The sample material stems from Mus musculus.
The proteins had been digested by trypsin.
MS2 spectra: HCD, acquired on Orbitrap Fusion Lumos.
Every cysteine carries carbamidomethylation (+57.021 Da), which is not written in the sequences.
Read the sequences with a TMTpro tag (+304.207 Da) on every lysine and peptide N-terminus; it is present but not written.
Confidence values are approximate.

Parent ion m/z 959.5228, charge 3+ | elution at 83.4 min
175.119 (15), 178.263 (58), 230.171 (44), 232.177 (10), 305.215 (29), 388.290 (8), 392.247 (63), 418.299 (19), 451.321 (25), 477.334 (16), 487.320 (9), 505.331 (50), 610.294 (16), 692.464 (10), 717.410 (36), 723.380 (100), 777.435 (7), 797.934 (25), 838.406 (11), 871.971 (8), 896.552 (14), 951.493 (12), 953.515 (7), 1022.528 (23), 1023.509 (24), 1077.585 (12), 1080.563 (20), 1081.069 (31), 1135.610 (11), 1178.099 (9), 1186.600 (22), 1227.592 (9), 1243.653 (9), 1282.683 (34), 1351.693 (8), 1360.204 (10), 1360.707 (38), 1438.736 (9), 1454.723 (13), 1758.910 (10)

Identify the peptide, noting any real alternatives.
SIPDGSEKGDFIALDLGGSSFR
Confidence in the match: fairly high

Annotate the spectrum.
  723.380 y7
  392.247 b1
  505.331 b2
  717.410 b4
  1282.683 y12
  1081.069 y18++ isotope
  305.215 cleaved tag
  797.934 b10++
  1022.528 y10
  1186.600 y20++
  1080.563 y18++
  610.294 y6
  477.334 a2
  175.119 y1
  1454.723 y14
  1077.585 b15++
  951.493 y9
  1135.610 y11
  838.406 y8
  487.320 b2-H2O
  1178.099 y20-NH3++
  953.515 parent-H2O+++

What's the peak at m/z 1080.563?
Ion y18++ is the peak at m/z 1080.563: the last 18 residues (GSEKGDFIALDLGGSSFR), charge 2+.

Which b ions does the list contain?
b1, b2, b4, b10 and b15.

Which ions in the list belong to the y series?
y1, y6, y7, y8, y9, y10, y11, y12, y14, y18 and y20.

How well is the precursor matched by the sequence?
The computed m/z is 959.5144; the error is therefore +8.8 ppm.